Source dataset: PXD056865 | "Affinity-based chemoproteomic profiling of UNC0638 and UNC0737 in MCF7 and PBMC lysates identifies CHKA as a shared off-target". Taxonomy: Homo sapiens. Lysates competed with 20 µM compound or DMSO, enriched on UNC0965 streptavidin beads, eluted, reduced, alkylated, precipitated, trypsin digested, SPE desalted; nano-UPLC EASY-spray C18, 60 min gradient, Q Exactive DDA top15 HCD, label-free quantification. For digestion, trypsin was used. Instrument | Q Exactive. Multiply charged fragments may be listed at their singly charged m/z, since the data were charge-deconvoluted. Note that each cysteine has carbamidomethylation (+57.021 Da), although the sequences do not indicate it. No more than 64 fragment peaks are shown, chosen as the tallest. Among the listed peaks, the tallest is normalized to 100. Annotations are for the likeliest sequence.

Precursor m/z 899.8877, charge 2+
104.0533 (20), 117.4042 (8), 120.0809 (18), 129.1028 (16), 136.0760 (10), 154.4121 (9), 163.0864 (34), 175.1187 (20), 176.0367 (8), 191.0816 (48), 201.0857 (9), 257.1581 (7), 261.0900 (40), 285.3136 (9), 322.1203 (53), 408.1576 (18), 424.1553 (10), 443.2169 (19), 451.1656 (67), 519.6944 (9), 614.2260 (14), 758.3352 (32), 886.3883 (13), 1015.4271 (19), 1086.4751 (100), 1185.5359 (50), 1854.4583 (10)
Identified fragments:
- 175.1187: y1 +R
- 443.2169: y3 +MH
- 758.3352: y5 +WE
- 886.3883: y6 +Q
- 1015.4271: y7 +E
- 1086.4751: y8 +A
- 1185.5359: y9 +V
- 191.0816: b1 +(+43.01)-F
- 322.1203: b2 +M
- 451.1656: b3 +E
- 614.2260: b4 +Y
- 163.0864: a1
- 201.0857: AE internal
- 261.0900: ME internal
- 424.1553: MEY internal
- 104.0533: immonium M
- 120.0809: immonium F
- 136.0760: immonium Y
Interpretation: (+43.01)-FMEYVAEQWEMHR (90%)
Modified residues: carbamylation on the N-terminus | Elemental formula: C80H111N21O23S2 | Calculated mass: 1797.7603 Da | Error: +0.3 ppm | Cleavages seen: 10 of 12 | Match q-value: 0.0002 | Protein: Protein regulator of cytokinesis 1 (PRC1, O43663) | Position in protein: 428-440 | Protein's organism: Homo sapiens | Stretches of unproven order: W9-E10, M11-H12